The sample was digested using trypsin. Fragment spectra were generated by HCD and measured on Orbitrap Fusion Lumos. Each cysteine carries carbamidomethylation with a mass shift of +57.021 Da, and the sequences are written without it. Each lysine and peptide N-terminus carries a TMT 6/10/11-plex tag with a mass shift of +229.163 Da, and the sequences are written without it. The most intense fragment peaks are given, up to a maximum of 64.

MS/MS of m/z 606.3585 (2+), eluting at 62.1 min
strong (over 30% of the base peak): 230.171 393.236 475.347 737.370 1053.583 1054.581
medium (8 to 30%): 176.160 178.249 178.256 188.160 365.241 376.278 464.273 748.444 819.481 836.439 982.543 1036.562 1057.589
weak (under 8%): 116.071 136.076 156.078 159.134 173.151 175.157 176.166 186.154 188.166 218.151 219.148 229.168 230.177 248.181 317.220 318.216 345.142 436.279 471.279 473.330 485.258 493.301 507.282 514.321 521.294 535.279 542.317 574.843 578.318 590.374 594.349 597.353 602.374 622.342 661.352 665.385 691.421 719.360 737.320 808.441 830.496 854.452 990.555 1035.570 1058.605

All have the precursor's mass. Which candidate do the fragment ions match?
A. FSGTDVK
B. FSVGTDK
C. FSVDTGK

FSGTDVK (A). Ion types: b and y; matched: 10 for A, 4 for B and 4 for C.

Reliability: confident, 98%
Identified fragments: 230.171: intact tag, 376.278: y1, 436.279: a2, 464.273: b2, 475.347: y2, 493.301: a3, 521.294: b3, 590.374: y3, 594.349: a4, 597.353: parent-H2O++, 622.342: b4, 691.421: y4, 719.360: b5-H2O, 737.370: b5, 748.444: y5, 808.441: a6, 836.439: b6